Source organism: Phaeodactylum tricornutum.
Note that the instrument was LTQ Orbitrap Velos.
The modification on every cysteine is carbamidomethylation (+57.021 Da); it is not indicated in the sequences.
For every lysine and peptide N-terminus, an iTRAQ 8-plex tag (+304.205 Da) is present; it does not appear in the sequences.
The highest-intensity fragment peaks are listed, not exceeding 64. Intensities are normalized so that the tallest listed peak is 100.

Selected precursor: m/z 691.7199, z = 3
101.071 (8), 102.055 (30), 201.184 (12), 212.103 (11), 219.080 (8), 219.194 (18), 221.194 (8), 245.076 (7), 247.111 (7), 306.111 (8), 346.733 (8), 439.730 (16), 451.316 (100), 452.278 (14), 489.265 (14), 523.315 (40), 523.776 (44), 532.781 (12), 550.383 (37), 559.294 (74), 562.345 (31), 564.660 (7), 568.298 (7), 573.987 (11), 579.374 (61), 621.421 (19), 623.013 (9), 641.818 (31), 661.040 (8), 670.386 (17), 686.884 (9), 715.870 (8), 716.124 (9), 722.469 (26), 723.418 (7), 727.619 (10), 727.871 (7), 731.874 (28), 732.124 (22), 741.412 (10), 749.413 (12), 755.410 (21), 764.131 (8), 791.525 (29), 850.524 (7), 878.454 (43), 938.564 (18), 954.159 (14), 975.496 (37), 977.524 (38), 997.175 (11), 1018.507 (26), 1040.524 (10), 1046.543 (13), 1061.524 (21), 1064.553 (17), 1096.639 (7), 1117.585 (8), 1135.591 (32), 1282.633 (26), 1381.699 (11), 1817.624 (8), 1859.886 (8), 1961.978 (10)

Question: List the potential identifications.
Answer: FAPEEVSAM[Oxidation]VLQK
Chance of being right: 99%

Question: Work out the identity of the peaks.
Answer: 101.071 imm. Q, 102.055 imm. E, 219.080 internal AM[Oxidation], 247.111 internal M[Oxidation]V, 306.111 internal SAM[Oxidation], 346.733 y3^2, 451.316 y1, 452.278 b1, 523.315 b2, 562.345 y2-17, 579.374 y2, 670.386 precursor-64^3, 749.413 b4, 791.525 y4, 878.454 b5, 938.564 y5, 977.524 b6, 1046.543 b7-18, 1064.553 b7, 1096.639 y7, 1117.585 b8-18, 1135.591 b8, 1282.633 b9, 1381.699 b10

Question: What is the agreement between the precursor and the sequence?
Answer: m/z (calc) = 691.7219; error = -2.8 ppm.